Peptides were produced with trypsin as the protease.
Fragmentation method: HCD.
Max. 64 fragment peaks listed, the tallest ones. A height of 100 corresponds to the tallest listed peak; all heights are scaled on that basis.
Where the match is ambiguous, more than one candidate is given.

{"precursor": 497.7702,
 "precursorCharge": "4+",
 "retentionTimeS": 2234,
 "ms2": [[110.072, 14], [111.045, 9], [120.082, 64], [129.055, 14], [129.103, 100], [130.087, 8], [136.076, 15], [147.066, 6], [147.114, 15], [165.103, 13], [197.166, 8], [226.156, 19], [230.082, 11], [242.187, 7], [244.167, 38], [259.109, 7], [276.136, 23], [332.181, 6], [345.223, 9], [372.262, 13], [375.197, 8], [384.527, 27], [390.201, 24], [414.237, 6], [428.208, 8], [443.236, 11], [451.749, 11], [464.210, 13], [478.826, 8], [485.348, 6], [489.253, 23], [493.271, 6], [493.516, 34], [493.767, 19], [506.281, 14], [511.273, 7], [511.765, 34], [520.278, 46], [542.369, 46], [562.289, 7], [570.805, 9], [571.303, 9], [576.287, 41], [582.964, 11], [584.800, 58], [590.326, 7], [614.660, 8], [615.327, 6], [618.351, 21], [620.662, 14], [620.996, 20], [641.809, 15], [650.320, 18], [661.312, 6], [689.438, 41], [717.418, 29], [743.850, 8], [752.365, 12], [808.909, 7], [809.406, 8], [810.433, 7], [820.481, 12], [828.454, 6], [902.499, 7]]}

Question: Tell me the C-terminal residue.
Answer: Lysine (K)

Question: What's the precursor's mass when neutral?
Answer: Mass (neutral) 1987.052 Da, computed as (m/z − 1.00728) × 4.

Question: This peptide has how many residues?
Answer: 16 residues long.

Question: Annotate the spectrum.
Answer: 147.114 = y1, 244.167 = y2, 372.262 = y3, 485.348 = y4, 542.369 = y5, 689.438 = y6, 345.223 = y6(2+), 820.481 = y7, 582.964 = y14(3+), 620.662 = y15(3+), 242.187 = b2, 451.749 = b7(2+), 520.278 = b8(2+), 584.800 = b9(2+), 390.201 = b9(3+), 650.320 = b10(2+), 752.365 = b12(2+), 808.909 = b13(2+), 614.660 = b15(3+), 129.103 = y1-H2O, 130.087 = y1-NH3, 226.156 = y2-H2O, 443.236 = b7-NH3(2+), 511.273 = b8-H2O(2+), 511.765 = b8-NH3(2+), 576.287 = b9-NH3(2+), 641.809 = b10-NH3(2+), 743.850 = b12-NH3(2+), 493.271 = precursor-H2O(4+), 493.516 = precursor-NH3(4+), 110.072 = H immonium, 120.082 = F immonium, 493.767 = precursor-NH3(4+)+i, 620.996 = y15(3+)+i, 809.406 = b13(2+)+i

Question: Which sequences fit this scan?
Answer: KINQRFDHEMFGLKPK 99%

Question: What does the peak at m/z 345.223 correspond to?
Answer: For m/z 345.223, the assignment is y6(2+): the last 6 residues (FGLKPK), charge 2+.

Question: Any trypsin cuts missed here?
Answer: The missed-cleavage count is 2, with no cut after K1 and R5.

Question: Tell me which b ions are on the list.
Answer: b2, b7, b8, b9, b10, b12, b13 and b15.

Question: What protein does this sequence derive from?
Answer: Flavin-containing monooxygenase 5 (FMO5, P49326), residues 260 to 275.